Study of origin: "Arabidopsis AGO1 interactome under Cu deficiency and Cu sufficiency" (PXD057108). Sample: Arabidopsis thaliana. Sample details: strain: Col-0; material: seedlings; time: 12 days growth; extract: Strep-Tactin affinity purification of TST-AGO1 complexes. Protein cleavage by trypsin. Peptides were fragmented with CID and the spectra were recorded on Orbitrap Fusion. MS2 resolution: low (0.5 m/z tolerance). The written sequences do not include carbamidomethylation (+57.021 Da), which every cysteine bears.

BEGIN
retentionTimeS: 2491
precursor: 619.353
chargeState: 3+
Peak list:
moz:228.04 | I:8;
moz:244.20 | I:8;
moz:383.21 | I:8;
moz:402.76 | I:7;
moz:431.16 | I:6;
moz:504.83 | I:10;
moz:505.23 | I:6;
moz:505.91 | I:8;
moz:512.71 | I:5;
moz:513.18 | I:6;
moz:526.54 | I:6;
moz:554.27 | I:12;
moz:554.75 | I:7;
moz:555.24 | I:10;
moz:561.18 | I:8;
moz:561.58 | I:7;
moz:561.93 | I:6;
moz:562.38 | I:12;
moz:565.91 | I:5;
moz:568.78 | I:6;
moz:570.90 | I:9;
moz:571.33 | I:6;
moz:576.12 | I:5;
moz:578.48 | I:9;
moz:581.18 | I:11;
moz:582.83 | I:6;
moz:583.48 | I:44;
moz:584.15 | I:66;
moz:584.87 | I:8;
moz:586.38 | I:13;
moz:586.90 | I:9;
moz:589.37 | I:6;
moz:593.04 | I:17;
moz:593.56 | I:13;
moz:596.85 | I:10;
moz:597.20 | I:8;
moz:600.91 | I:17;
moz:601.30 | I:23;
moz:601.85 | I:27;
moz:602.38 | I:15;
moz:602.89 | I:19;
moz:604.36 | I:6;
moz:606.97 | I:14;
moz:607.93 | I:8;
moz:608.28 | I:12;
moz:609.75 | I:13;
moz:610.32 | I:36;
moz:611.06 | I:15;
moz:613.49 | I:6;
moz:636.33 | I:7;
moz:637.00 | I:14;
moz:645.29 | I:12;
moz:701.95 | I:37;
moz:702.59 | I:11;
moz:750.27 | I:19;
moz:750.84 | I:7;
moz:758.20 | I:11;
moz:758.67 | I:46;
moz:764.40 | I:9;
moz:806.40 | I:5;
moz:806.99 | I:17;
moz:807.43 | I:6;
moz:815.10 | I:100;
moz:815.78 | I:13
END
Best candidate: VKLLIQNQDEMLKAGR - 45%; or VKLLIQNQDEMIKAGR - 45%
Precursor neutral mass: 1855.037 Da
Fragment matches, taking the likeliest candidate:
- 402.76: y7(2+)
- 431.16: y4
- 581.18: y10(2+)
- 645.29: y11(2+)
- 701.95: y12(2+)
- 758.67: y13(2+)
- 815.10: y14(2+)